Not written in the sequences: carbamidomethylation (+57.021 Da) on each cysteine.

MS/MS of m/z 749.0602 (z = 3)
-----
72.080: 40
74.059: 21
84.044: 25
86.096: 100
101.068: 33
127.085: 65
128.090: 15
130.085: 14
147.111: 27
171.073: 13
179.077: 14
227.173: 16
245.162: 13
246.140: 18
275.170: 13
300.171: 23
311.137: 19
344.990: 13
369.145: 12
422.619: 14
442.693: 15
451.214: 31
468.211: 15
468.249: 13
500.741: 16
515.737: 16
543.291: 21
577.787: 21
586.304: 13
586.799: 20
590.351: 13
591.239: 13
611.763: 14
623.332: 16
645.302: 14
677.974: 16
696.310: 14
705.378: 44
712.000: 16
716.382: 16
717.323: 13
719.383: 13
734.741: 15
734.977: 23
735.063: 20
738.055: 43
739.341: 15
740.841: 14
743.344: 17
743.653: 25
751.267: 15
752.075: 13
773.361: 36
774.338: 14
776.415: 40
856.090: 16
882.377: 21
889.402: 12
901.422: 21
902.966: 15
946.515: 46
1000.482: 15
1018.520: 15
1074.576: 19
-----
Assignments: y1 at 147.11 | y1(2+) at 74.06 | y2 at 275.17 | y5 at 590.35 | y6 at 705.38 | y7 at 776.42 | y9 at 946.52 | y10 at 1074.58 | y11(2+) at 623.33 | b5 at 645.30 | b6 at 773.36 | b7 at 901.42 | b7(2+) at 451.21 | b8 at 1000.48 | b8(2+) at 500.74 | b9(2+) at 586.30 | y1-NH3 at 130.09 | b7-NH3(2+) at 442.69 | b9-NH3(2+) at 577.79 | immonium V at 72.08 | immonium E-H2O at 84.04 | immonium L/I at 86.10
Interpretation: MRDELQQVK(carb)QGIADLTTQK
Probability correct: 90%
Modifications: carbamylation on K9
Formula: C93H161N29O33S
Calculated monoisotopic mass: 2244.1532 Da
Cleavages seen: 11 of 18
Protein's organism: Haloferax mediterranei
Observed mass: 2244.159 Da

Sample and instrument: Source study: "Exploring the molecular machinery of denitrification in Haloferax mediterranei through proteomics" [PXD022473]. Species: Haloferax mediterranei ATCC 33500. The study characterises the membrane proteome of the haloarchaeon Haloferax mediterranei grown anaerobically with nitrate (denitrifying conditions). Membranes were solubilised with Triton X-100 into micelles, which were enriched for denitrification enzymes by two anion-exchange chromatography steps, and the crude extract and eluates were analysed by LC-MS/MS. Conditions of this sample: strain: R-4 (ATCC 33500); material: membrane fraction (detergent micelles); genotype: wild type; treatment: anaerobic with 50 mM nitrate (denitrifying); time: 6 days anaerobic incubation; medium: 20% salt water with 0.5% yeast extract; extract: Triton X-100 solubilised membrane proteins; method: reversed-phase peptide LC, positive ESI QTOF, Auto MS/MS. For digestion, trypsin was used. Fragmentation used: CID.